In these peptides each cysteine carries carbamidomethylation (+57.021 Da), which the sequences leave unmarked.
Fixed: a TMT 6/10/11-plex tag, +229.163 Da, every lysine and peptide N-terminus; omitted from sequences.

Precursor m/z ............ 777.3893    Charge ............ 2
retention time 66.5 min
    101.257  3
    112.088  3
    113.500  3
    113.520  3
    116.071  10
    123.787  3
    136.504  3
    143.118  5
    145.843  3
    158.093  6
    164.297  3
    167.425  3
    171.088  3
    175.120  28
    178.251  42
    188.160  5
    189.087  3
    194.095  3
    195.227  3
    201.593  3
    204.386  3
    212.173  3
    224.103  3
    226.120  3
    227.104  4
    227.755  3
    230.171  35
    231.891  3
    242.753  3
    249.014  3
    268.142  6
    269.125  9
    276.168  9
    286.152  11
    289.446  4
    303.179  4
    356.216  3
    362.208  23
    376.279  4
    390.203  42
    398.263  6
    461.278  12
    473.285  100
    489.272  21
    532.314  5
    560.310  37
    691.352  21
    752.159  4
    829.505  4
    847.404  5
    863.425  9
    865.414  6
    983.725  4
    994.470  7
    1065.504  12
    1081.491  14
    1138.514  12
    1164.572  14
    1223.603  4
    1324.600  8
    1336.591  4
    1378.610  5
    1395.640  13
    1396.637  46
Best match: CVAMSSTDGLQR (99%)
PTMs: only the fixed ones | Molecular formula: C59[13C]4H109N18[15N]O22S2 | Error: +6.4 ppm | Bonds covered: 9 of 11 | Source protein: ATP synthase subunit beta (atpD, B8FZ34) | Location: 56-67 | Taxon: Desulfitobacterium hafniense | Neutral mass: 1552.764 Da
Fragment assignments:
y(1)+ 175.120
y(2)+ 303.179
y(4)+ 473.285
y(8)+ 863.425
y(9)+ 994.470
y(10)+ 1065.504
y(11)+ 1164.572
b(1)+ 390.203
b(2)+ 489.272
b(3)+ 560.310
b(4)+ 691.352
b(6)+ 865.414
b(8)+ 1081.491
b(9)+ 1138.514
y(1)-NH3+ 158.093
y(2)-NH3+ 286.152
b(6)-H2O+ 847.404
a(1)+ 362.208
a(2)+ 461.278
a(3)+ 532.314
internal-ST 189.087
immonium R-NH3 112.088
whole tag 230.171

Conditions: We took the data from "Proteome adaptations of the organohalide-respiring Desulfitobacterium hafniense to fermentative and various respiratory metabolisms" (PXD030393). Source species: Desulfitobacterium hafniense DCB-2. Cleavage enzyme: trypsin. Fragment spectra were generated by HCD and measured on Orbitrap Fusion Lumos.